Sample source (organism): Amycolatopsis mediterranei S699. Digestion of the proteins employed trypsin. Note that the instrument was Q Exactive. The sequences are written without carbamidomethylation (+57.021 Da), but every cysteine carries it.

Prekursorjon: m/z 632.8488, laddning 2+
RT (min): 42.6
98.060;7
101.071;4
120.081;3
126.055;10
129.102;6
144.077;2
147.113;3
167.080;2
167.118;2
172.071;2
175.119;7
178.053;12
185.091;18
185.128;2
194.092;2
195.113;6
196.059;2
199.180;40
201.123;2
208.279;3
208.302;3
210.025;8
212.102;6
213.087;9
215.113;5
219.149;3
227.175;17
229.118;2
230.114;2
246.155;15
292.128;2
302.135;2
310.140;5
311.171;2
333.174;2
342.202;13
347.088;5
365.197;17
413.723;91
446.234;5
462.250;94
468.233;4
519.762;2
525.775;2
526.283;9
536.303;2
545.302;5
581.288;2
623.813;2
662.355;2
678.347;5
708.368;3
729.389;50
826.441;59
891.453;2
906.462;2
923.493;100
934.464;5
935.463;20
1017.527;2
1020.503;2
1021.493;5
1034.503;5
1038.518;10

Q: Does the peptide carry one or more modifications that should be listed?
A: No, there is none to report.

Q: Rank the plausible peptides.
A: LLDPPPSVAEAR
Probability correct: 0.99
Close rivals: none in contention

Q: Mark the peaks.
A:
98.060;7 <?>
101.071;4 <?>
120.081;3 <?>
126.055;10 <?>
129.102;6 <?>
144.077;2 <?>
147.113;3 <?>
167.080;2 <internal-PS-H2O>
167.118;2 <internal-PP-CO>
172.071;2 <?>
175.119;7 <y1+>
178.053;12 <?>
185.091;18 <internal-PS>
185.128;2 <?>
194.092;2 <?>
195.113;6 <internal-PP>
196.059;2 <?>
199.180;40 <a2+>
201.123;2 <internal-LD-CO>
208.279;3 <?>
208.302;3 <?>
210.025;8 <?>
212.102;6 <?>
213.087;9 <internal-DP>
215.113;5 <?>
219.149;3 <?>
227.175;17 <b2+>
229.118;2 <internal-LD>
230.114;2 <?>
246.155;15 <y2+>
292.128;2 <?>
302.135;2 <?>
310.140;5 <internal-DPP>
311.171;2 <?>
333.174;2 <?>
342.202;13 <b3+>
347.088;5 <?>
365.197;17 <y7++>
413.723;91 <y8++>
446.234;5 <y4+>
462.250;94 <y9++>
468.233;4 <?>
519.762;2 <y10++>
525.775;2 <?>
526.283;9 <?>
536.303;2 <b5+>
545.302;5 <y5+>
581.288;2 <internal-PPSVAE>
623.813;2 <?>
662.355;2 <?>
678.347;5 <?>
708.368;3 <?>
729.389;50 <y7+>
826.441;59 <y8+>
891.453;2 <?>
906.462;2 <y9-NH3+>
923.493;100 <y9+>
934.464;5 <?>
935.463;20 <?>
1017.527;2 <?>
1020.503;2 <y10-H2O+>
1021.493;5 <y10-NH3+>
1034.503;5 <?>
1038.518;10 <y10+>

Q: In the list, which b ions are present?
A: b2, b3 and b5.